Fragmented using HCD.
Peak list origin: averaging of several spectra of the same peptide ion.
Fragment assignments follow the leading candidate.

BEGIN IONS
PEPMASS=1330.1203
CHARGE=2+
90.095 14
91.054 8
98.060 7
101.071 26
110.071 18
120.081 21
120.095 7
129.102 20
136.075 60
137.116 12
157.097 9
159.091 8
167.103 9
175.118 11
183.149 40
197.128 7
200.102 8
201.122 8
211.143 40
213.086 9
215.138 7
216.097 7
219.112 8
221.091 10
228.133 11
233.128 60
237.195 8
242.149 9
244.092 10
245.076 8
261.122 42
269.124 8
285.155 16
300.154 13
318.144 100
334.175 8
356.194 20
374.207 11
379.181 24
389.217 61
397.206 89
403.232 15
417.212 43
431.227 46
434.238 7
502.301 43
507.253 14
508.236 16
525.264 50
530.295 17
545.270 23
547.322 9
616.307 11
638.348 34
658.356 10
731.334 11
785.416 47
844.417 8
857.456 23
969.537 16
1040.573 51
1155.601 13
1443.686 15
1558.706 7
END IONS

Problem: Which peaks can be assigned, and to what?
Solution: 300.154 y2 +DR(+10.01) | 397.206 y3 +P | 525.264 y4 +Q | 638.348 y5 +I | 785.416 y6 +F | 969.537 y8 +IA | 1040.573 y9 +A | 1155.601 y10 +D | 1443.686 y12 +C(+57.02)Q | 1558.706 y13 +D | 211.143 b2 +LP | 374.207 b3 +Y | 431.227 b4 +G | 530.295 b5 +V | 658.356 b6 +Q | 844.417 b8 +AD | 507.253 y4-H2O | 508.236 y4-NH3 | 356.194 b3-H2O | 183.149 a2 | 403.232 a4 | 502.301 a5 | 129.102 int GV-CO | 157.097 int GV | 200.102 int QA | 213.086 int PD | 216.097 int QD-CO | 219.112 int AF | 221.091 int YG | 228.133 int VQ | 233.128 int PY-CO | 242.149 int IQ | 244.092 int QD | 245.076 int DE | 261.122 int PY | 285.155 int GVQ | 318.144 int PYG | 389.217 int FIQ | 417.212 int PYGV | 545.270 int PYGVQ | 616.307 int PYGVQA | 101.071 Imm-Q | 120.081 Imm-F | 136.075 Imm-Y

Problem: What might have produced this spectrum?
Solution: {"LPYGVQADEQDC(+57.02)QDAIAFIQPDR(+10.01)": "99%"}

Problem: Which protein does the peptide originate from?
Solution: NH(3)-dependent NAD(+) synthetase (nadE, P18843), residues 83 to 105.

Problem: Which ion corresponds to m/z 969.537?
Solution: Identity of m/z 969.537: y8 - the last 8 residues (IAFIQPDR), charge 1+.

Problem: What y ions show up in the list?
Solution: y2, y3, y4, y5, y6, y8, y9, y10, y12 and y13.